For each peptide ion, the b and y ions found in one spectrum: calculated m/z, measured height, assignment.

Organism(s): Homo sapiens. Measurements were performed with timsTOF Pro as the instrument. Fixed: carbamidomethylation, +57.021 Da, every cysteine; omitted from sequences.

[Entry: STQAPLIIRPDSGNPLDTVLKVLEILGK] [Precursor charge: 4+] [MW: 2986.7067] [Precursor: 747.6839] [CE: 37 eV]
m/z	rel. int.	annotation
204.134	64	y2+
317.146	610	b3+
430.302	333	y4+
506.842	993	y9++
559.345	624	y5+
606.900	1000	y11++
769.482	362	y14++
771.497	291	y7+
898.530	433	y17++
899.592	156	y8+
988.526	404	b19++
1012.677	624	y9+
1139.162	411	y21++
1195.704	461	y22++
1212.793	624	y11+
1300.773	291	y24++
1547.818	64	b15+

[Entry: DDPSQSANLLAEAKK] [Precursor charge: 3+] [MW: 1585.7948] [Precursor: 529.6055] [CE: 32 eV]
m/z	rel. int.	annotation
275.208	1000	y2+
346.245	541	y3+
546.325	490	y5+
586.835	959	y11++
659.409	837	y6+
678.878	827	y13++
772.493	479	y7+
815.317	816	b8+
886.536	194	y8+

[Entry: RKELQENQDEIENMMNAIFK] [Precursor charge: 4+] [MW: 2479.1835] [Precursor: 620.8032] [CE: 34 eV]
m/z	rel. int.	annotation
407.265	312	y3+
414.246	500	b3+
478.302	494	y4+
513.770	511	b8++
571.283	744	b9++
592.345	477	y5+
635.805	926	b10++
655.389	557	b5+
723.386	222	y6+
784.431	341	b6+
854.426	1000	y7+
968.469	295	y8+
1141.560	347	b9+
1270.602	159	b10+

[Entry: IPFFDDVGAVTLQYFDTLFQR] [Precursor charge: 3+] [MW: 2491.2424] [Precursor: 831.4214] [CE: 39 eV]
m/z	rel. int.	annotation
620.308	262	b5+
735.335	131	b6+
779.405	542	y6+
834.403	214	b7+
891.425	286	b8+
926.473	447	y7+
962.462	595	b9+
1061.530	54	b10+
1089.536	1000	y8+
1217.595	77	y9+
1330.679	143	y10+

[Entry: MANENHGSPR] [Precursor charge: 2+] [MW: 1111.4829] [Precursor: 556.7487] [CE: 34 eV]
m/z	rel. int.	annotation
667.327	541	y6+
754.294	387	b7+
796.370	595	y7+
841.326	1000	b8+
910.413	406	y8+
938.378	396	b9+